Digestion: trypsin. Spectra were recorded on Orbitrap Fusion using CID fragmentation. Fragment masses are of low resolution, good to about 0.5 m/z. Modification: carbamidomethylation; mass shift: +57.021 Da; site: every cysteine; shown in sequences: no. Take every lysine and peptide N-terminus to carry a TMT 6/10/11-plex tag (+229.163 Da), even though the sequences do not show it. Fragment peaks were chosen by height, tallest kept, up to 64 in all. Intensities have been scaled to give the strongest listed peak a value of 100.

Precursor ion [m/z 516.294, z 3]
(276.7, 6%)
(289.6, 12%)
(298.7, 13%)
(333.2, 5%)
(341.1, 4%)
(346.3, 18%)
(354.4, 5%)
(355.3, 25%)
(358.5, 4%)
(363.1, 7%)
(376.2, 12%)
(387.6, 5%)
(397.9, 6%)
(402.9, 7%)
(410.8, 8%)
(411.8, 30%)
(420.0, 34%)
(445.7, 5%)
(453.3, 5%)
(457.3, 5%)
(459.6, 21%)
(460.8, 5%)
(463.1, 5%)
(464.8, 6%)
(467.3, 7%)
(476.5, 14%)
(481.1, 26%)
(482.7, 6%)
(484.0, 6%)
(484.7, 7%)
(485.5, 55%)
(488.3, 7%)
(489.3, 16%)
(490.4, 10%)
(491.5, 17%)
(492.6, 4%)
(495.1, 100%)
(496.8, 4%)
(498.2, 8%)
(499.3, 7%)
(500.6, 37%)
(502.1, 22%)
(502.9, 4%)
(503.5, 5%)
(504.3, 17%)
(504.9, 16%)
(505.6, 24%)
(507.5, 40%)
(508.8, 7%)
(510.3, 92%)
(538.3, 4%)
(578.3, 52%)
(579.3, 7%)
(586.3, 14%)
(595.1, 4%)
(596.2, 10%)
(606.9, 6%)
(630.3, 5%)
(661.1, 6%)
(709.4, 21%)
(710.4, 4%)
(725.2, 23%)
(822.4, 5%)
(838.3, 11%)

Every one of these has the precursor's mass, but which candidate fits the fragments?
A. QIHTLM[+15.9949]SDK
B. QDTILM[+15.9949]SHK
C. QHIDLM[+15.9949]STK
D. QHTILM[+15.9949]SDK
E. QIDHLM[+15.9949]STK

D. Matched b and y ions stand at 16 for A, 5 for B, 6 for C, 20 for D and 6 for E.

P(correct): 99%
Fragment ions:
y3^2+ or b3-H2O^2+	289.6
b3^2+	298.7
b4-H2O^2+	346.3
b4^2+	355.3
y4^2+	363.1
y1	376.2
b5^2+	411.8
y5^2+	420.0
y6^2+ or b6-H2O^2+	476.5
b6^2+	485.5
y2	491.5
y2 iso1	492.6
b2	495.1
precursor-H2O^3+	510.3
y3	578.3
b8^2+ or y8-H2O^2+	586.3
b3	596.2
b4	709.4
b4 iso1	710.4
y4	725.2
b5	822.4
y5	838.3